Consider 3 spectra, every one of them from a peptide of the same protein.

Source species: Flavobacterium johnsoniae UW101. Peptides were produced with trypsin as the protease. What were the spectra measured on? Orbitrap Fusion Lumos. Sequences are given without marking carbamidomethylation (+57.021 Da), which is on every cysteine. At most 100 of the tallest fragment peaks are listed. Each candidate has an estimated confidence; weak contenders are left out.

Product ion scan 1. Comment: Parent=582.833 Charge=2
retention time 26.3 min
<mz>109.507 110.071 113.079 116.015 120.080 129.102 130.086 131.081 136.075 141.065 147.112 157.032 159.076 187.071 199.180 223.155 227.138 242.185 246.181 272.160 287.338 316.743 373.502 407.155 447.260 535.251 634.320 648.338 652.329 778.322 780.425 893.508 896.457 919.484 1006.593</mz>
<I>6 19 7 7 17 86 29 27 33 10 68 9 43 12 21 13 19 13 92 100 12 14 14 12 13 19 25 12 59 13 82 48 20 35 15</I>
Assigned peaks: {"129.102": "y(1)-H2O+", "130.086": "y(1)-NH3+", "131.081": "a(2)+", "136.075": "imm(Y)", "141.065": "b(2)-H2O+", "147.112": "y(1)+", "159.076": "b(2)+", "242.185": "internal-IK", "246.181": "y(2)+", "272.160": "b(3)+", "407.155": "internal-YQD", "447.260": "y(7)++", "535.251": "internal-KYQD", "634.320": "y(5)-H2O+", "652.329": "y(5)+", "780.425": "y(6)+", "893.508": "y(7)+", "919.484": "b(8)+", "1006.593": "y(8)+"}
Hits:
- SALIKYQDVK (confidence 99%)

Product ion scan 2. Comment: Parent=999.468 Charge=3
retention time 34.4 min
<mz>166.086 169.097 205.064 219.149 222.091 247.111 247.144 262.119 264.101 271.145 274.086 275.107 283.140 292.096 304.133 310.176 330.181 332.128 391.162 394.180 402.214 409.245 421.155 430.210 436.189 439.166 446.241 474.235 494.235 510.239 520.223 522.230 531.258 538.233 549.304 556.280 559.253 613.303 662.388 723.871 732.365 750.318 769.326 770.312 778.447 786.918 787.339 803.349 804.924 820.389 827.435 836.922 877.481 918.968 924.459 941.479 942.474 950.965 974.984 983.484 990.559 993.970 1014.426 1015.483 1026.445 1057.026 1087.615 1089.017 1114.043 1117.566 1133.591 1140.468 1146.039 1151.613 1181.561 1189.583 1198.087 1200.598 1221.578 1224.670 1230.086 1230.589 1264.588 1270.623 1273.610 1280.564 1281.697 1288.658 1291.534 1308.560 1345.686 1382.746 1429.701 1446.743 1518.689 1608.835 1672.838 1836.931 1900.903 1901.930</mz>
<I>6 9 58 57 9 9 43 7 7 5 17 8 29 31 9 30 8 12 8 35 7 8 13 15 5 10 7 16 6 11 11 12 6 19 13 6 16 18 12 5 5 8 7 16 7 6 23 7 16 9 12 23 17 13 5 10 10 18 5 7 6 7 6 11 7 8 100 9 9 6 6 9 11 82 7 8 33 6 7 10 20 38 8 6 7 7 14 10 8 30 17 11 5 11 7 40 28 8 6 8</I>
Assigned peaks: {"219.149": "a(2)+", "247.144": "b(2)+", "274.086": "internal-M(+15.99)GS-H2O", "283.140": "internal-PAN", "292.096": "internal-M(+15.99)GS", "304.133": "internal-VM(+15.99)G", "310.176": "y(2)+", "330.181": "b(3)-CH4SO+", "391.162": "internal-NFE", "394.180": "b(3)+", "409.245": "y(3)+", "430.210": "internal-PANF", "474.235": "b(5)-CH4SO+", "510.239": "a(5)+", "520.223": "b(5)-H2O+", "522.230": "internal-PETGH", "538.233": "b(5)+", "549.304": "y(5)-CH4SO+", "556.280": "y(4)+", "559.253": "internal-PANFE", "613.303": "y(5)+", "662.388": "y(6)-CH4SO+", "723.871": "y(13)++", "804.924": "y(15)-CH4SO++", "827.435": "y(7)+", "836.922": "y(15)++", "877.481": "y(8)-CH4SO+", "918.968": "y(18)-CH4SO++", "941.479": "y(8)+", "950.965": "y(18)++", "983.484": "y(19)-CH4SO++", "990.559": "y(9)-CH4SO+", "1015.483": "y(19)++", "1057.026": "y(20)-CH4SO++", "1087.615": "y(10)-CH4SO+", "1089.017": "y(20)++", "1114.043": "y(21)-CH4SO++", "1146.039": "y(21)++", "1151.613": "y(10)+", "1181.561": "y(22)++", "1198.087": "y(23)-CH4SO++", "1221.578": "y(23)-NH3++", "1224.670": "y(11)-CH4SO+", "1230.086": "y(23)++", "1230.589": "y(23)++ isotope", "1264.588": "y(24)-H2O++", "1273.610": "y(24)++", "1281.697": "y(12)-CH4SO+", "1345.686": "y(12)+", "1382.746": "y(13)-CH4SO+", "1446.743": "y(13)+", "1608.835": "y(15)-CH4SO+", "1672.838": "y(15)+", "1836.931": "y(18)-CH4SO+"}
Hits:
- FVM(+15.99)GSPANFEGGNPETGHPINTLGM(+15.99)VYK (confidence 99%)

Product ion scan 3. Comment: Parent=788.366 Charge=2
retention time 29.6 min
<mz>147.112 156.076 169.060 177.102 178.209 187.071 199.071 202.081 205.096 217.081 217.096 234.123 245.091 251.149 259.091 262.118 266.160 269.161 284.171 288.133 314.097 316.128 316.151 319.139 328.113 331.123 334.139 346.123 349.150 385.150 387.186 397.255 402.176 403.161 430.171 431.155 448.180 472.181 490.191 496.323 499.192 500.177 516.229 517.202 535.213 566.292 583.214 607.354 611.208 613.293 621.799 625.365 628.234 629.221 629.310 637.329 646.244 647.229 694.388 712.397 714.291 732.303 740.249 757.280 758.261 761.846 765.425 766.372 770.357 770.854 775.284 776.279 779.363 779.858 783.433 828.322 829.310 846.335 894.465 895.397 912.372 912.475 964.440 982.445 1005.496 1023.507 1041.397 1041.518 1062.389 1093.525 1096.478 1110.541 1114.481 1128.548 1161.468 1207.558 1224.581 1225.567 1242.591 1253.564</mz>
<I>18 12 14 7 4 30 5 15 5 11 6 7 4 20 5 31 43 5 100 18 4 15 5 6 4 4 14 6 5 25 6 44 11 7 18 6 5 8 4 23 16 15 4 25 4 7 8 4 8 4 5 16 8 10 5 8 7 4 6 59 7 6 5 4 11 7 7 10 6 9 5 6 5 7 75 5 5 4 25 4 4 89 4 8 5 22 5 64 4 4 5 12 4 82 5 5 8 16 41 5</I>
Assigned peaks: {"147.112": "y(1)+", "169.060": "b(2)-H2O+", "177.102": "internal-GF-CO", "187.071": "b(2)+", "199.071": "internal-SE-H2O", "202.081": "internal-NS", "205.096": "internal-GF", "217.081": "internal-SE", "234.123": "internal-FN-CO", "251.149": "internal-IH", "259.091": "internal-EE", "262.118": "internal-FN", "266.160": "y(2)-H2O+", "284.171": "y(2)+", "316.128": "b(3)-H2O+", "316.151": "internal-SEV", "319.139": "internal-GFN", "328.113": "internal-SEE-H2O", "331.123": "internal-NSE", "334.139": "b(3)+", "346.123": "internal-SEE", "349.150": "internal-FNS", "387.186": "internal-ASEV", "397.255": "y(3)+", "430.171": "b(4)-H2O+", "431.155": "b(4)-NH3+", "448.180": "b(4)+", "496.323": "y(4)+", "517.202": "b(5)-H2O+", "535.213": "b(5)+", "607.354": "y(5)-H2O+", "613.293": "y(11)-NH3++", "621.799": "y(11)++", "625.365": "y(5)+", "646.244": "b(6)-H2O+", "647.229": "b(6)-NH3+", "694.388": "y(6)-H2O+", "712.397": "y(6)+", "765.425": "y(7)-H2O+", "775.284": "b(7)-H2O+", "779.363": "p-H2O++", "779.858": "p-NH3++", "783.433": "y(7)+", "894.465": "y(8)-H2O+", "912.475": "y(8)+", "1023.507": "y(9)-H2O+", "1041.518": "y(9)+", "1062.389": "b(10)-H2O+", "1110.541": "y(10)-H2O+", "1128.548": "y(10)+", "1161.468": "b(11)-H2O+", "1224.581": "y(11)-H2O+", "1225.567": "y(11)-NH3+", "1242.591": "y(11)+"}
Hits:
- EGFNSEEASEVIHK (confidence 99%)

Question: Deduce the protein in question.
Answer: MotA/TolQ/ExbB proton channel (Fjoh_0493, A5FMP4).

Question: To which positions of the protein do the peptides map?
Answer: FVMGSPANFEGGNPETGHPINTLGMVYK (36-63), SALIKYQDVK (134-143), EGFNSEEASEVIHK (145-158).

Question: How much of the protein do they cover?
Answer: Coverage: 52 of 274 residues, 19%.